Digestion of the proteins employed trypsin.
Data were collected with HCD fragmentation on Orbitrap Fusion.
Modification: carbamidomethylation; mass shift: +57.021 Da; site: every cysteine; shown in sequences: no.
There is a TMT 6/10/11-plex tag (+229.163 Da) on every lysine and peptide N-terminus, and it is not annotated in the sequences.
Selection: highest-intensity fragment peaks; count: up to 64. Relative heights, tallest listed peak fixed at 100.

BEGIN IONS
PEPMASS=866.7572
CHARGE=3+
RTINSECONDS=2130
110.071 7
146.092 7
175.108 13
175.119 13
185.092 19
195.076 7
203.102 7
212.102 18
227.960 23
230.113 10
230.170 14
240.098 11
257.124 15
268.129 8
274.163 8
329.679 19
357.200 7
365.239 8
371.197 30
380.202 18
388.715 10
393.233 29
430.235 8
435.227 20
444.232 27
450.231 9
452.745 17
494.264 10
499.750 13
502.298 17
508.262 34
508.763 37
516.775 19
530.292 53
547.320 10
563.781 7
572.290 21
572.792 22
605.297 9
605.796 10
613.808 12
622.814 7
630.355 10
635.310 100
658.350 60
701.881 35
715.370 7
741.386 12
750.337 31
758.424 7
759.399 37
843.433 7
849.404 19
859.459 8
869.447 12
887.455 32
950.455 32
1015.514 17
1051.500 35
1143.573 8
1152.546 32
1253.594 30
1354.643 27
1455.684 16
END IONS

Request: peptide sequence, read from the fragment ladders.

The precursor m/z of 866.7572 at charge 3+ translates to a neutral mass of 2597.250 Da.

y ions: C-terminus first, starting mass water plus a proton (19.018):
y1 175.119: +156.101 = R
y ion 450.231: +275.112 = a gap, perhaps F + Q, or M(+15.99) + Q
y ion 635.310: +185.079 = a gap, perhaps A + N, or G + Q
y ion 750.337: +115.027 = D
y ion 849.404: +99.067 = V
y ion 950.455: +101.051 = T
y ion 1051.500: +101.045 = T
y ion 1152.546: +101.046 = T
y ion 1253.594: +101.048 = T
y ion 1354.643: +101.049 = T
y ion 1455.684: +101.041 = T
Remaining mass between the last y ion and MH+: 1142.57 = unidentified residues

b series read N-terminus first; origin at a proton (1.007):
b1 393.233: +392.226 = Y with the terminal +229.16
b2 530.292: +137.059 = H
b3 658.350: +128.058 = Q
b4 759.399: +101.049 = T
b5 887.455: +128.056 = Q
b6 1015.514: +128.059 = Q
b7 1143.573: +128.059 = Q

Reading, N- to C-terminus: YHQTQQQTTTTTTVD(185.079 Da)(275.112 Da)R (unresolved stretches are given as masses).

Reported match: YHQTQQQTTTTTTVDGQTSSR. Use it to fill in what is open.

GQ weighs 185.080, for the gap of 185.079.
TSS weighs 275.112, for the gap of 275.112.
Its calculated mass is 2597.252 Da, and the precursor gives 2597.250.

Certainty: very strong, 99%
Ion assignments:
* 110.071 = Imm-H
* 175.108 = int(TT-CO)
* 175.119 = y1
* 185.092 = int(TT-H2O)
* 203.102 = int(TT)
* 212.102 = int(QT-H2O)
* 230.113 = int(QT)
* 230.170 = cleaved tag
* 257.124 = int(QQ)
* 329.679 = b3²⁺
* 365.239 = a1
* 371.197 = b4-H2O²⁺
* 380.202 = b4²⁺
* 393.233 = b1
* 435.227 = b5-H2O²⁺
* 444.232 = b5²⁺
* 450.231 = y4
* 499.750 = b6-NH3²⁺
* 502.298 = a2
* 508.262 = b6²⁺
* 508.763 = b6²⁺ 13C
* 530.292 = b2
* 563.781 = b7-NH3²⁺
* 572.290 = b7²⁺
* 572.792 = b7²⁺ 13C
* 613.808 = b8-H2O²⁺
* 622.814 = b8²⁺
* 630.355 = a3
* 635.310 = y6
* 658.350 = b3
* 741.386 = b4-H2O
* 750.337 = y7
* 759.399 = b4
* 849.404 = y8
* 859.459 = a5
* 869.447 = b5-H2O
* 887.455 = b5
* 950.455 = y9
* 1015.514 = b6
* 1051.500 = y10
* 1143.573 = b7
* 1152.546 = y11
* 1253.594 = y12
* 1354.643 = y13
* 1455.684 = y14